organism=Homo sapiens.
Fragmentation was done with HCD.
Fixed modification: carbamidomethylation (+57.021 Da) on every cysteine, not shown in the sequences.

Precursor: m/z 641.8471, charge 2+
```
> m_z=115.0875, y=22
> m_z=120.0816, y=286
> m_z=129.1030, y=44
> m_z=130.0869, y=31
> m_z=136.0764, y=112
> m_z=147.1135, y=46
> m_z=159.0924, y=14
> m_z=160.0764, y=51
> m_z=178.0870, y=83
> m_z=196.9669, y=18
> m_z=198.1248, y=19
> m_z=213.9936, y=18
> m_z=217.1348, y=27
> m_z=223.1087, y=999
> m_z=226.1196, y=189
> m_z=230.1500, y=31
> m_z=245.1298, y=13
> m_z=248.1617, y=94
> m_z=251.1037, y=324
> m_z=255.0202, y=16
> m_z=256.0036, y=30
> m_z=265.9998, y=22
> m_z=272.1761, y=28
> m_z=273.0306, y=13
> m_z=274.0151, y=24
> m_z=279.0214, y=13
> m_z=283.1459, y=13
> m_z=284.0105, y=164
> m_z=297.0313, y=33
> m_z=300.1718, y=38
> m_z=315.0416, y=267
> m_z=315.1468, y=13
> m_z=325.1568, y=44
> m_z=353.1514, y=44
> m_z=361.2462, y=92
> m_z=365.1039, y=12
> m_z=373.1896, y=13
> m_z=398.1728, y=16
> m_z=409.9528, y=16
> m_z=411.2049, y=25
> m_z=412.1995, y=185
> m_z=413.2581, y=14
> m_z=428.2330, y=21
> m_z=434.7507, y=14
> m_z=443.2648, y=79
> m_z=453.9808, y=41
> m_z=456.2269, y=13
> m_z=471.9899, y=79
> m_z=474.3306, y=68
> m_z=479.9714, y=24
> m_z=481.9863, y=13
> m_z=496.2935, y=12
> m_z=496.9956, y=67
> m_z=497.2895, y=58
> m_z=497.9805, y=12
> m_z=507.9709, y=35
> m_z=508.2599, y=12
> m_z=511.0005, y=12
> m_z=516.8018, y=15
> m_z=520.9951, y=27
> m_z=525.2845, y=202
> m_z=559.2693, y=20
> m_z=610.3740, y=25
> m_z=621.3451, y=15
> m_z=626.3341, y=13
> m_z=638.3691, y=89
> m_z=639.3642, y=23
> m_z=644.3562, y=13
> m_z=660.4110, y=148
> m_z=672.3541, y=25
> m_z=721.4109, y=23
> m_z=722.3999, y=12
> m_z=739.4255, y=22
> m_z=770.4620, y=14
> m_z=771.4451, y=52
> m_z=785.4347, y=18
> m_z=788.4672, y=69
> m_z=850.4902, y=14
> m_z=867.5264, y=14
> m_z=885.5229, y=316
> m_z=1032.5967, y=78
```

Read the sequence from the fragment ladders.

Precursor at m/z 641.8471 and 2+, hence neutral mass 1281.680 Da.

y ions in order from the C-terminus, measured from water plus a proton (19.018):
y1 147.1135: +128.0957 = K
y2 248.1617: +101.0482 = T
y3 361.2462: +113.0845 = L/I
y4 474.3306: +113.0844 = L/I
y5 660.4110: +186.0804 = W
y6 788.4672: +128.0562 = Q
y7 885.5229: +97.0557 = P
y8 1032.5967: +147.0738 = F
Taking the last y ion from MH+ leaves 250.09 = a gap (could be S + Y, in either order)

b series (read from the N-terminus; start 1.007, a proton):
b2 251.1037: +250.0964 = a gap (could be S + Y, in either order)
b3 398.1728: +147.0691 = F

The steps fix [250.0964 Da]FPQWLLTK, where a mass stands for residues that they leave open. L = Leu or Ile.

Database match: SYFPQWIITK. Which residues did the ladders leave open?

Gap 250.0964 -> SY (250.095)
Calculated mass 1281.676 Da; observed 1281.680 Da.

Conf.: 99%
Assignments: y1 at 147.1135, y2 at 248.1617, y3 at 361.2462, y4 at 474.3306, y5 at 660.4110, y6 at 788.4672, y7 at 885.5229, y7²⁺ at 443.2648, y8 at 1032.5967, y8²⁺ at 516.8018, b2 at 251.1037, b3 at 398.1728, y1-H2O at 129.1030, y1-NH3 at 130.0869, y2-H2O at 230.1500, y6-H2O at 770.4620, y6-NH3 at 771.4451, y7-NH3²⁺ at 434.7507, a2 at 223.1087, int. PQ-CO at 198.1248, int. FP-CO at 217.1348, int. PQ at 226.1196, int. FP at 245.1298, int. WI-CO at 272.1761, int. WI at 300.1718, int. QW at 315.1468, int. FPQ at 373.1896, int. PQW at 412.1995, int. WII at 413.2581, int. QWI at 428.2330, int. PQWI at 525.2845, int. FPQW at 559.2693, int. PQWII at 638.3691, F immonium at 120.0816, Y immonium at 136.0764, W immonium at 159.0924